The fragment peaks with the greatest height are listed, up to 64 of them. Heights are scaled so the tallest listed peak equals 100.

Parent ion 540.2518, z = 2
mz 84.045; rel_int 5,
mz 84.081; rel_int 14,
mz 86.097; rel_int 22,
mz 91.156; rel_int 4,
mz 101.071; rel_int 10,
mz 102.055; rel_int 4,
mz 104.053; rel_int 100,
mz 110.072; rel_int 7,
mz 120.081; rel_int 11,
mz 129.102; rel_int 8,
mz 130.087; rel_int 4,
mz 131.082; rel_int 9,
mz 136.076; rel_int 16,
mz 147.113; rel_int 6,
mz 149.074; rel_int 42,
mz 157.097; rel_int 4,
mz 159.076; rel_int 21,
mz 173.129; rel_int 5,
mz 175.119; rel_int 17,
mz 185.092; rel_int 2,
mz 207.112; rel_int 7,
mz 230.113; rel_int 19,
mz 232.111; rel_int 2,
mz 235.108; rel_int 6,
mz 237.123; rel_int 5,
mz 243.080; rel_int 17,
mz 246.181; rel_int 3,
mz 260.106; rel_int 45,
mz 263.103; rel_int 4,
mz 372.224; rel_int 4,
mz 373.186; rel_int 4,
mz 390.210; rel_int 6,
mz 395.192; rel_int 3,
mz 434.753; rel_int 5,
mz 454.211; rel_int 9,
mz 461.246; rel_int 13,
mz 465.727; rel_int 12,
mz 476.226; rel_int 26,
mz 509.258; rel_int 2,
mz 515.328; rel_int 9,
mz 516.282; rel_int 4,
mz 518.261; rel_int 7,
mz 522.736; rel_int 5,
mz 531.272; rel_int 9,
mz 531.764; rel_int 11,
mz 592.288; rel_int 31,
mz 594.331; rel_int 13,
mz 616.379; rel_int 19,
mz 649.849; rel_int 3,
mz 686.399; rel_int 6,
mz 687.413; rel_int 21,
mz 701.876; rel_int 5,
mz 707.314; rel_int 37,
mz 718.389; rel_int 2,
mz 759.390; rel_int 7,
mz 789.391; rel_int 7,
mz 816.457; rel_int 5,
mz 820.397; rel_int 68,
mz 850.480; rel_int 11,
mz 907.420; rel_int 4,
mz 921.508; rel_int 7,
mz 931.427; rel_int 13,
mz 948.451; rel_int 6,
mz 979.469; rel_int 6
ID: MQLDMANTR, almost certain, 99%
Mods: none; Precursor mass error: -0.8 ppm; Explained intensity: 50%; Backbone bonds with an ion: 7 of 8; From protein: Asparagine synthetase domain-containing protein (Pden_3554, A1B7Y0); Position in protein: 283-291; Species: Paracoccus denitrificans
Peak annotations: 84.05 -> Imm-Q-NH3 | 86.10 -> Imm-L/I | 101.07 -> Imm-Q | 104.05 -> Imm-M | 175.12 -> y1 | 232.11 -> a2 | 243.08 -> b2-NH3 | 260.11 -> b2 | 373.19 -> b3 | 390.21 -> y3 | 461.25 -> y4 | 465.73 -> y8-H2O++ | 592.29 -> y5 | 707.31 -> y6 | 820.40 -> y7 | 931.43 -> y8-NH3 | 948.45 -> y8

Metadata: Source organism: Paracoccus denitrificans SD1. The sample: material: cells. Proteins were digested with trypsin. Tandem mass spectra were obtained on Orbitrap Exploris 480 by means of HCD fragmentation.